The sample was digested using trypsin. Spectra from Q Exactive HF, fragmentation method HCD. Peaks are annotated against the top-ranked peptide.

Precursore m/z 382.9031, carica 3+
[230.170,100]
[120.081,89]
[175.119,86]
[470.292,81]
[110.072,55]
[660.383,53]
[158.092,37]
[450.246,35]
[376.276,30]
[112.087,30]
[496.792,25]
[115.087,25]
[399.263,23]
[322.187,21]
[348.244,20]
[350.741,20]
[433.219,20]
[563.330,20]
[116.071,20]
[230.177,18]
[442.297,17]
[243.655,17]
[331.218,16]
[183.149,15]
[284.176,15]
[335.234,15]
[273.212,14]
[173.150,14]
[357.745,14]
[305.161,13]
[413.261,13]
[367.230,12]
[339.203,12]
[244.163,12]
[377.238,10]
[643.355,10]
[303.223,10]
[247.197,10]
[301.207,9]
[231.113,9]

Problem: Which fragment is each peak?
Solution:
y1: 175.119
y2: 322.187
y3: 450.246
y4: 563.330
y5: 660.383
b1: 331.218
b2^2+: 244.163
b5^2+: 413.261
y1-17: 158.092
y2-17: 305.161
y3-17: 433.219
y5-17: 643.355
b2-17: 470.292
b3-17^2+: 284.176
a1: 303.223
internal PLQ: 339.203
immonium R-17: 112.087
immonium F: 120.081
whole tag: 230.170

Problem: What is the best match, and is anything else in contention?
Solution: (tmt)-TRPLQFR
Match probability: 99%

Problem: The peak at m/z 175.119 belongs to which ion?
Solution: What appears at m/z 175.119 is y1, namely the last residue (R), charge 1+.